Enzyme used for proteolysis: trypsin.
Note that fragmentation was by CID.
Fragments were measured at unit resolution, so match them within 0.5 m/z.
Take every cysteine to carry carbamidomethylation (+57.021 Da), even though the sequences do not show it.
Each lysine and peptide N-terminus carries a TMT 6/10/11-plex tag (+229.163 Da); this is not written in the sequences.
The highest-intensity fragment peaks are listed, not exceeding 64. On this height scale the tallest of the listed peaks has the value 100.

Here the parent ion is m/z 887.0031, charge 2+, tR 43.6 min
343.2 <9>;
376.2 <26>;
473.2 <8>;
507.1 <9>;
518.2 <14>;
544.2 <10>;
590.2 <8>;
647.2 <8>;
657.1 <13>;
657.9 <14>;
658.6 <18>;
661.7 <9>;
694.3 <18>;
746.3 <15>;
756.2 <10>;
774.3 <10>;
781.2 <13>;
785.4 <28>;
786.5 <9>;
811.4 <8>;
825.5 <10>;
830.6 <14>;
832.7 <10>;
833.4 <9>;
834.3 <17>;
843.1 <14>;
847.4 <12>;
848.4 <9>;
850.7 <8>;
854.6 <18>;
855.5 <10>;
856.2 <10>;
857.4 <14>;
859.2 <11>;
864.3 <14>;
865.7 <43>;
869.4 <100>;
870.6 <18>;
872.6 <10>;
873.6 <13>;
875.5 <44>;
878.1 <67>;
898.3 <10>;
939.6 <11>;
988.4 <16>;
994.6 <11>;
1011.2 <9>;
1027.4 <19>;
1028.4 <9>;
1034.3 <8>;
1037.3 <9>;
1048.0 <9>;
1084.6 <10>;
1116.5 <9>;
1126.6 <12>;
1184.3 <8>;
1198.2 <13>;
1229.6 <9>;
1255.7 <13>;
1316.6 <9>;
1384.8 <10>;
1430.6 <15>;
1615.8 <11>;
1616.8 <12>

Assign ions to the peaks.
518.2 is y4, 647.2 is y5 +E, 746.3 is y6 +V, 875.5 is y7 +E, 988.4 is y8 +L, 1116.5 is y9 +Q, 1229.6 is y10 +L, 1316.6 is y11 +S, 1430.6 is y12 +N, 343.2 is b1 +I, 544.2 is b3 +NS, 657.1 is b4 +L, 785.4 is b5 +Q, 898.3 is b6 +L, 1027.4 is b7 +E, 1126.6 is b8 +V, 1255.7 is b9 +E, 1384.8 is b10 +E, 857.4 is y7-H2O, 878.1 is prec-H2O^2+, 786.5 is b5 13C, 1028.4 is b7 13C

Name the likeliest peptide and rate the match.
INSLQLEVEELTR (99%)

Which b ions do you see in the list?
b1, b3, b4, b5, b6, b7, b8, b9 and b10.